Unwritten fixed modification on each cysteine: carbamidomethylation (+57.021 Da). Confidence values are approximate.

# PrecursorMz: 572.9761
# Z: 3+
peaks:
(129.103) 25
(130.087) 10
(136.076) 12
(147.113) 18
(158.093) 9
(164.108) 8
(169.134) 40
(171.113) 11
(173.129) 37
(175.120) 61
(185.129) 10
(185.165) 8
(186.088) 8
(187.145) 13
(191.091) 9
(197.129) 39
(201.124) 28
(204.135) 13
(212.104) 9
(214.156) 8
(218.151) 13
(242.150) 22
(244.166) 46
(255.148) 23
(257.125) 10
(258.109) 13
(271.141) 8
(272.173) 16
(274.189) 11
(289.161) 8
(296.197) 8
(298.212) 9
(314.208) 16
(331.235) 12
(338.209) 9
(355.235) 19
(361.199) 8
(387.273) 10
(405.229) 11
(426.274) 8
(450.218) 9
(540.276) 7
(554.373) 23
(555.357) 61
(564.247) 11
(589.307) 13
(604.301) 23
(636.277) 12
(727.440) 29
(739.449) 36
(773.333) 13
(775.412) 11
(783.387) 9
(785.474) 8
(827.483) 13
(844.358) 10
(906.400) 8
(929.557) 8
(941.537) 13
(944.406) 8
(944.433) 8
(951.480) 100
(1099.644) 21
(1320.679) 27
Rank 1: SLPVIGAGAPAGHGQATGR
Match confidence: 90%
Molecular formula: C73H121N25O23
Calculated mass: 1715.9067 Da
Precursor error: -0.1 ppm
Matched intensity: 31%
Cleavages seen: 8 of 18
Protein match: Diadenosine tetraphosphatase (SRIMR7_19365, A0ABY3Z436)
Explained peaks: {"951.48": "y10", "175.12": "y1", "173.13": "a2", "201.12": "b2", "1320.68": "y15", "604.30": "y14²⁺", "242.15": "internal-IGA", "589.31": "y6", "257.13": "internal-GQA", "783.39": "y8", "158.09": "y1-NH3", "186.09": "internal-GAG", "540.28": "y12²⁺"}

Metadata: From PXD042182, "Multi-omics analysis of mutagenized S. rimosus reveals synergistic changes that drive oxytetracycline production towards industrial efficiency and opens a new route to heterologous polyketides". Taxon: Streptomyces rimosus subsp. rimosus. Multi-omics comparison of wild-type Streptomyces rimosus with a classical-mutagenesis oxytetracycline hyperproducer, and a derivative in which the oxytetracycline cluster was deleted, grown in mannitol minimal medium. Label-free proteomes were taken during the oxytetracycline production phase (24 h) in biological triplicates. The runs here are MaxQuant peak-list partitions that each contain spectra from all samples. Recorded for this sample: material: cells. Protease used: trypsin. The instrument was Q Exactive HF. Fragment peaks have been charge-reduced to 1+ wherever their charge could be determined.